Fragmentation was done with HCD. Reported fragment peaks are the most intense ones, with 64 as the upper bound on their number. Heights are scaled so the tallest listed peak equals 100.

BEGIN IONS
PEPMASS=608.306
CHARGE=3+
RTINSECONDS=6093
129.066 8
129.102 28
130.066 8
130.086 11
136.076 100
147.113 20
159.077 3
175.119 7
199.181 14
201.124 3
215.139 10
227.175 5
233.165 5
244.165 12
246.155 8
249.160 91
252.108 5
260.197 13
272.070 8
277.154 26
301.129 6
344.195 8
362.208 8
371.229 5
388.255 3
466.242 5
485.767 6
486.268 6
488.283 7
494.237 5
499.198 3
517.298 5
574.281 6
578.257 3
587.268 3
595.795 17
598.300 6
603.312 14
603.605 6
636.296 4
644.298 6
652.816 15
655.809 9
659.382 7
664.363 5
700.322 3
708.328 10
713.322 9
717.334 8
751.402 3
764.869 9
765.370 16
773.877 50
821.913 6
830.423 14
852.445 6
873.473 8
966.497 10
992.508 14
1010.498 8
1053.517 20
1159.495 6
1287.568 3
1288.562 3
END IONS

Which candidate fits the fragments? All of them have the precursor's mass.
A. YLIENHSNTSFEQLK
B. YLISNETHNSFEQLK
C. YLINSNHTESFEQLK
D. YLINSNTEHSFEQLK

A, YLIENHSNTSFEQLK.

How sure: very strong
Interpreted peaks:
| m/z | ion |
|---|---|
| 129.102 | y1-H2O+ |
| 130.086 | y1-NH3+ |
| 136.076 | Y immonium |
| 147.113 | y1+ |
| 199.181 | int(LI-CO) |
| 227.175 | int(LI) |
| 249.160 | a2+ |
| 252.108 | int(NH) |
| 260.197 | y2+ |
| 277.154 | b2+ |
| 371.229 | y3-NH3+ |
| 388.255 | y3+ |
| 494.237 | int(IENH) |
| 517.298 | y4+ |
| 595.795 | y10++ |
| 644.298 | y11-NH3++ |
| 652.816 | y11++ |
| 664.363 | y5+ |
| 708.328 | y12-H2O++ |
| 717.334 | y12++ |
| 751.402 | y6+ |
| 764.869 | y13-H2O++ |
| 765.370 | y13-NH3++ |
| 773.877 | y13++ |
| 821.913 | y14-NH3++ |
| 830.423 | y14++ |
| 852.445 | y7+ |
| 966.497 | y8+ |
| 1053.517 | y9+ |